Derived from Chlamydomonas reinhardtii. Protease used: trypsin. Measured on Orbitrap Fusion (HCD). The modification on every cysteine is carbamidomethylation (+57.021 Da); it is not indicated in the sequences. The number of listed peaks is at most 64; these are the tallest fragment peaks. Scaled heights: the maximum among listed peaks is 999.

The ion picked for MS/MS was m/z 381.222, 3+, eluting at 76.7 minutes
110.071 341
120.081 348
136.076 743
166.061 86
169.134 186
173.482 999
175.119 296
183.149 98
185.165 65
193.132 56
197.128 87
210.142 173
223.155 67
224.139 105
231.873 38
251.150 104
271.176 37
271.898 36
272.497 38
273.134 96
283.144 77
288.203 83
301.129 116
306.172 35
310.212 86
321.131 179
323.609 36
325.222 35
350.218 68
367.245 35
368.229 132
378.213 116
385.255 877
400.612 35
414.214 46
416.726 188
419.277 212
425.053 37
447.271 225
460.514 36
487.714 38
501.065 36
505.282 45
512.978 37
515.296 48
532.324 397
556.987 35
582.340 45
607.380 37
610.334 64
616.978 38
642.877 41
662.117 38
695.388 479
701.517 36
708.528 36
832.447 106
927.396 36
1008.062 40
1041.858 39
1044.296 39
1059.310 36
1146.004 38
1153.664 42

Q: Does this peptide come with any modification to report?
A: No modifications to list.

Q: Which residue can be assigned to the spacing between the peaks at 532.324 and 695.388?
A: Measured gap 163.064 versus residue mass 163.063: a match to tyrosine (Y).

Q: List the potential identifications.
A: PVIHYFPIR, almost certain

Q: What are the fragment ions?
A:
385.255: y3
136.076: imm Y
695.388: y5
532.324: y4
120.081: imm F
110.071: imm H
175.119: y1
447.271: b4
419.277: a4
416.726: y6(2+)
169.134: a2
368.229: y3-17
301.129: internal-HY
832.447: y6
224.139: b4(2+)
251.150: internal-IH
273.134: internal-HY-28
197.128: b2
310.212: b3
288.203: y2
350.218: internal-VIH
223.155: internal-IH-28
610.334: b5
193.132: y3(2+)
515.296: y4-17
414.214: internal-IHY
582.340: a5
271.176: y2-17
367.245: y3-18

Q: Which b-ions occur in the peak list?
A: b2, b3, b4 and b5.

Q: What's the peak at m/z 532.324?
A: That's y4 at m/z 532.324, in other words the last 4 residues (FPIR), charge 1+.